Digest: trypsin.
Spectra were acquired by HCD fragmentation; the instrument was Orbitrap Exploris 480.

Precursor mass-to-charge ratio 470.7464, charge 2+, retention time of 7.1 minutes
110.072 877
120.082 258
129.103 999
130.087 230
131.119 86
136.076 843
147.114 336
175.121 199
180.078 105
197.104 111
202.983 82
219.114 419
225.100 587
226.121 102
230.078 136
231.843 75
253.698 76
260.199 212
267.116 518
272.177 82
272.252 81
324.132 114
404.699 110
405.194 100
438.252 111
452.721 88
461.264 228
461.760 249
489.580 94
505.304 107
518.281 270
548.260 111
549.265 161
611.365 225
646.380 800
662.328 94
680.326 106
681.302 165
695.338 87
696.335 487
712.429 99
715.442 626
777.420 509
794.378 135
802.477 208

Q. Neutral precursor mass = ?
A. Taking the proton mass 1.00728 off the m/z and then multiplying by 2 gives 939.478 Da.

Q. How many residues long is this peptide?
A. 7 residues long.

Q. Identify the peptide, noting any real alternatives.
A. YMKEELK [98%]

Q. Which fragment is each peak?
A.
y1 147.114
y2 260.199
y4 518.281
y5 646.380
y6 777.420
b5 681.302
b6 794.378
y1-H2O 129.103
y1-NH3 130.087
b3-H2O 405.194
a2 267.116
Imm-Y 136.076

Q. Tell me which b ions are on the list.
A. b5 and b6.

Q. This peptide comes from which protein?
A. Rhamnose ABC transporter, rhamnose-binding protein (DEACI_1981, A0A8S0Y2X0), residues 191 to 197.